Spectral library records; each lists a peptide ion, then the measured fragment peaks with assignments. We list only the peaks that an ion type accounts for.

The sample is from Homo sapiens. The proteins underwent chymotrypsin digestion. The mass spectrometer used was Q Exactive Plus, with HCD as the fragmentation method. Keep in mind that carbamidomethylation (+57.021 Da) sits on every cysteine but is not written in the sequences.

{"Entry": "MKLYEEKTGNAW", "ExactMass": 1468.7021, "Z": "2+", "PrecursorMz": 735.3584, "peakList": [[104.053,0.28,"Imm-M"],[136.075,0.59,"Imm-Y"],[205.097,0.39,"y1"],[260.142,1.00,"b2"],[276.134,0.25,"y2"],[355.217,0.27,"b3-H2O"],[373.226,0.70,"b3"],[536.288,0.20,"b4"],[633.312,0.20,"b11^2"],[669.832,0.33,"y11^2"],[676.340,0.28,"y6"],[726.354,0.31,"p-H2O^2"],[805.380,0.36,"y7"],[934.425,0.44,"y8"],[1006.482,0.23,"b8-NH3"],[1097.489,0.68,"y9"],[1210.571,0.72,"y10"]]}
Conf.: 99%